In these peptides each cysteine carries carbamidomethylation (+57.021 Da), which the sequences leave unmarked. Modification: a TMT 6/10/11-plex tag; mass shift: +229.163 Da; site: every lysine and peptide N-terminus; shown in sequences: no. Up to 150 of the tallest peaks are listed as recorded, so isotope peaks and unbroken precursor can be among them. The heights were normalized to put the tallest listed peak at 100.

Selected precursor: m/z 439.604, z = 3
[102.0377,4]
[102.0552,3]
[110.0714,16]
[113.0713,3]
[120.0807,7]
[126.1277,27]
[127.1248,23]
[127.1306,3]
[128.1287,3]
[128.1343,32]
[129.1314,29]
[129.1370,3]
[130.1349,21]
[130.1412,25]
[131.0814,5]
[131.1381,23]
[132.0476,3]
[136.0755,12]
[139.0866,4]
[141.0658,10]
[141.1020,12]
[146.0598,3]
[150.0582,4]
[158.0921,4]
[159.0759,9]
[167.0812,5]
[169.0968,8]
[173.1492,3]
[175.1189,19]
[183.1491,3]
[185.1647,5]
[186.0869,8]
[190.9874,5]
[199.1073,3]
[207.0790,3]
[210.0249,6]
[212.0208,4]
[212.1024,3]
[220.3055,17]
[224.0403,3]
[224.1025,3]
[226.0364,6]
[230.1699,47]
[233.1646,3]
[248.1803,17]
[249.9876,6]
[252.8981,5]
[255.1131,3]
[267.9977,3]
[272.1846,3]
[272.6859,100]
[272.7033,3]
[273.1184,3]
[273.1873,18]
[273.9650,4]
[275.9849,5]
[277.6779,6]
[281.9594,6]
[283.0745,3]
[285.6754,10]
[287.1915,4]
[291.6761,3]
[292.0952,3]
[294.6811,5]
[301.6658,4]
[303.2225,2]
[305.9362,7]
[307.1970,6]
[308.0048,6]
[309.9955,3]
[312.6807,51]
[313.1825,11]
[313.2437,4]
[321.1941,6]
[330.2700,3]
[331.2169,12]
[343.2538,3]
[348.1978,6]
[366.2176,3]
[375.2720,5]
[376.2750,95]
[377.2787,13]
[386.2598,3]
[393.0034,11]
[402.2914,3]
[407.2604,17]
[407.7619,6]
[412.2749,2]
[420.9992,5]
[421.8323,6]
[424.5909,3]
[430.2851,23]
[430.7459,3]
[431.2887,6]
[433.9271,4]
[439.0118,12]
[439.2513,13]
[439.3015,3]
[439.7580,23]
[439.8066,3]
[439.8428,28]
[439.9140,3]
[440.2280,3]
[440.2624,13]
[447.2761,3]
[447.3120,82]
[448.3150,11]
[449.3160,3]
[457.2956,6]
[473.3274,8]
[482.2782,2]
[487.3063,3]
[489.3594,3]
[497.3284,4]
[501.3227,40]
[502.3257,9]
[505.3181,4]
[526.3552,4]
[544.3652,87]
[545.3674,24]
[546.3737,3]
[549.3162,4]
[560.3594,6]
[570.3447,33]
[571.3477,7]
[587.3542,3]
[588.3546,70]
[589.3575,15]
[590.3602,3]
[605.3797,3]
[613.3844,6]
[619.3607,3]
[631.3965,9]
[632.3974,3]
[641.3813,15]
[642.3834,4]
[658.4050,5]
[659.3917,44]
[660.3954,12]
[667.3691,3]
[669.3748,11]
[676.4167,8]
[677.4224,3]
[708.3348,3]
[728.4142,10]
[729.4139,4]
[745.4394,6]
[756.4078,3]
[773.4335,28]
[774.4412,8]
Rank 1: TVASANPAK, confident
Modified residues: only the fixed ones | Elemental formula: C52[13C]8H103N13[15N]2O17 | Calculated monoisotopic mass: 1315.7865 Da | Intensity explained: 66% | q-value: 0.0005 | Protein match: Universal stress protein (DQK91_17600, A0A6P1ZC84) | Residues: 224-232 | Neutral mass: 1315.790 Da
Fragment matches: {"272.6859": "y3++", "376.2750": "y1+", "544.3652": "y3+", "447.3120": "y2+", "588.3546": "b4+", "230.1699": "whole tag", "659.3917": "b5+", "501.3227": "b3+", "570.3447": "b4-H2O+", "128.1343": "reporter", "129.1314": "reporter", "773.4335": "b6+", "126.1277": "reporter", "130.1412": "reporter", "545.3674": "y3+ iso1", "430.2851": "b2+", "127.1248": "reporter", "131.1381": "reporter", "130.1349": "reporter", "273.1873": "y3++ iso1", "641.3813": "b5-H2O+", "589.3575": "b4+ iso1", "377.2787": "y1+ iso1", "660.3954": "b5+ iso1", "141.1020": "PA-CO internal", "331.2169": "b1+", "448.3150": "y2+ iso1", "141.0658": "AS-H2O internal", "631.3965": "a5+", "159.0759": "AS internal", "502.3257": "b3+ iso1", "774.4412": "b6+ iso1", "186.0869": "AN internal", "473.3274": "a3+", "169.0968": "PA internal", "571.3477": "b4-H2O+ iso1", "321.1941": "y4-NH3++", "745.4394": "a6+", "560.3594": "a4+", "431.2887": "b2+ iso1", "131.0814": "AS-CO internal", "658.4050": "y4+", "526.3552": "y3-H2O+", "433.9271": "p-NH3+++", "642.3834": "b5-H2O+ iso1", "158.0921": "AN-CO internal", "127.1306": "reporter", "632.3974": "a5+ iso1", "546.3737": "y3+ iso2", "273.1184": "SAN internal", "128.1287": "reporter", "212.1024": "NP internal", "129.1370": "reporter", "402.2914": "a2+", "590.3602": "b4+ iso2", "449.3160": "y2+ iso2", "756.4078": "b6-NH3+", "303.2225": "a1+", "412.2749": "b2-H2O+"}

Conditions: Sampled organism(s): Oceanidesulfovibrio marinus. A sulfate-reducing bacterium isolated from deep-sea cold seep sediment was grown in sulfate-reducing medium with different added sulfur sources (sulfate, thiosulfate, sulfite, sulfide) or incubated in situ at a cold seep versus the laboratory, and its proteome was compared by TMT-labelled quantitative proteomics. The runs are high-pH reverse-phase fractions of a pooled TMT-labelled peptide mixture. Sample conditions: run type: fraction series; strain: CS1; material: cells. The protease used was trypsin. Recorded with HCD fragmentation (instrument: Q Exactive Plus).